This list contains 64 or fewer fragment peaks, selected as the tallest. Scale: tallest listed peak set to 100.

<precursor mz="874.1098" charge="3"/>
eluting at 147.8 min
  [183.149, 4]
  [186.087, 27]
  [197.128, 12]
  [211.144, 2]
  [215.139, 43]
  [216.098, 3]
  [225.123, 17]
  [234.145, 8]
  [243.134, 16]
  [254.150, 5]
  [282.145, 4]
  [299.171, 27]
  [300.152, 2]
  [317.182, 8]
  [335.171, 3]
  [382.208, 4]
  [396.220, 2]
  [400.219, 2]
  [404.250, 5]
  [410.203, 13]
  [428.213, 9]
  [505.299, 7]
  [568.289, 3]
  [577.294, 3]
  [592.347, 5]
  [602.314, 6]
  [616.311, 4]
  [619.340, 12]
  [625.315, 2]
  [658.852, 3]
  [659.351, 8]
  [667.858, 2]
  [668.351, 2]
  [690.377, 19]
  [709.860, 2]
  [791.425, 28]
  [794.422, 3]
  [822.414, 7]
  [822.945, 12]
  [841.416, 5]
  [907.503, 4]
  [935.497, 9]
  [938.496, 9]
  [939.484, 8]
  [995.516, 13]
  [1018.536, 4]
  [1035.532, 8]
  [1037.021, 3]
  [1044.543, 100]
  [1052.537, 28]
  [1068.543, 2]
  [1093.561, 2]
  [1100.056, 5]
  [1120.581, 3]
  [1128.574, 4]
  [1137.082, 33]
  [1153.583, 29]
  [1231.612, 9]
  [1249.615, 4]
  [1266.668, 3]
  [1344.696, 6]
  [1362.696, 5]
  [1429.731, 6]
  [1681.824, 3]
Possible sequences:
  ELGQPIIM(cam)HDYITGGFTANTGLSK, 0.35
Neutral mass: 2619.308 Da
Fragment assignments:
a2	215.139
y12	1153.583
y11	1052.537
y8	791.425
int(LGQ)	299.171
int(GQ)	186.087
y7	690.377
b2-18	225.123
b2	243.134
y10	995.516
b4-18	410.203
y6	619.340
b4	428.213
y9	938.496
y2	234.145
y5	505.299
y6-17	602.314
y14	1429.731
y4	404.250
y16^2	841.416
int(PI-28)	183.149
b3-18	282.145
y12^2	577.294
int(NT)	216.098
y13	1266.668
y16	1681.824
y12-18^2	568.289
int(PI)	211.144
b3	300.152
y8^2	396.220
a4	400.219

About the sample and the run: Digested with trypsin. Instrument and fragmentation method: Q Exactive, HCD.